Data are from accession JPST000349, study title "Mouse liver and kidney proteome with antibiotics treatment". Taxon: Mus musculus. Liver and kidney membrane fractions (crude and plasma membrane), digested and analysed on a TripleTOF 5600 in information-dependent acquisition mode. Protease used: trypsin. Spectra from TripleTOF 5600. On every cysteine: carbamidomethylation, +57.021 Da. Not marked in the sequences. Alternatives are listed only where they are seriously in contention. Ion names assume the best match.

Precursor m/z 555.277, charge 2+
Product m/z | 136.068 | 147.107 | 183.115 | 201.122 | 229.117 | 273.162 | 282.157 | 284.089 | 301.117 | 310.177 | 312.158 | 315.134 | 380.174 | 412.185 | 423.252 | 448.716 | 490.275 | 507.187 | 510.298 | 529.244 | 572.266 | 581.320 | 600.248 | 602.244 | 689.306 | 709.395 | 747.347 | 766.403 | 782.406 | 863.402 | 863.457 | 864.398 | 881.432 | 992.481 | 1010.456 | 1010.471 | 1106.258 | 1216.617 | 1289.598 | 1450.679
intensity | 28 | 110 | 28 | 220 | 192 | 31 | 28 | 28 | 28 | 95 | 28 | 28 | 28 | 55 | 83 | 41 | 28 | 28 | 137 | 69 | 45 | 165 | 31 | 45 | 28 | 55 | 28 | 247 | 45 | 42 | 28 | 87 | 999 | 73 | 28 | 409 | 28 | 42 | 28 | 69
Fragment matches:
a2 201.122
b2 229.117
y2 310.177
y3 423.252
y4 510.298
y5 581.320
y6 709.395
y7 766.403
y8-17 864.398
y8 881.432
y9-18 992.481
y9 1010.471
Rank 1: VEDGQASLYK
Probability: 0.99
Modifications: none
Calculated monoisotopic mass: 1108.5401 Da
Intensity explained: 72%
Backbone bonds with an ion: 8 of 9
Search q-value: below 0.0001
From protein: Flavin-containing monooxygenase 1 (Fmo1, P50285)
Species: Mus musculus
Neutral mass: 1108.539 Da